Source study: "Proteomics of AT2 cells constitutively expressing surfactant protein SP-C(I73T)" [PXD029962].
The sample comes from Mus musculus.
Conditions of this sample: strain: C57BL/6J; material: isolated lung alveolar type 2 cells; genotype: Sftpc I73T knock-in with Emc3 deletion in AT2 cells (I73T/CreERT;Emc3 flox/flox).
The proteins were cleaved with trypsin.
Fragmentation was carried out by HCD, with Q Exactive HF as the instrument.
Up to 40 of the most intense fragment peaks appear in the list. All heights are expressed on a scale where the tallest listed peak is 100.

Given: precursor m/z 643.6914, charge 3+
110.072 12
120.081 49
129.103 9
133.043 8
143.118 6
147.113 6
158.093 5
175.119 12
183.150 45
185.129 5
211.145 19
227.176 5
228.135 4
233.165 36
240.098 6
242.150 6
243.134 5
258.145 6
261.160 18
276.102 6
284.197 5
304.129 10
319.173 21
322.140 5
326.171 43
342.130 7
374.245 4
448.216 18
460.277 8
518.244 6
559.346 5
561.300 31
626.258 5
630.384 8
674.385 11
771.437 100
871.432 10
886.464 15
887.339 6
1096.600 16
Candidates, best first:
- FILASMGIPLDPLIEGSR | 0.99
Formula: C88H145N21O25S; Precursor error: +4.3 ppm; Backbone bonds with an ion: 10 of 17; From protein: Secretoglobin family 3A member 1 (Scgb3a1, Q920D7); Species: Mus musculus
Marked peaks:
110.072 12 unassigned
120.081 49 imm. F
129.103 9 unassigned
133.043 8 unassigned
143.118 6 unassigned
147.113 6 unassigned
158.093 5 y1-NH3
175.119 12 y1
183.150 45 internal IP-CO
185.129 5 internal LA
211.145 19 internal IP
227.176 5 internal IL
228.135 4 unassigned
233.165 36 a2
240.098 6 unassigned
242.150 6 unassigned
243.134 5 internal IE
258.145 6 unassigned
261.160 18 b2
276.102 6 internal SMG
284.197 5 unassigned
304.129 10 unassigned
319.173 21 y3
322.140 5 unassigned
326.171 43 internal PLD
342.130 7 unassigned
374.245 4 b3
448.216 18 y4
460.277 8 unassigned
518.244 6 unassigned
559.346 5 unassigned
561.300 31 y5
626.258 5 unassigned
630.384 8 unassigned
674.385 11 y6
771.437 100 y7
871.432 10 unassigned
886.464 15 y8
887.339 6 unassigned
1096.600 16 y10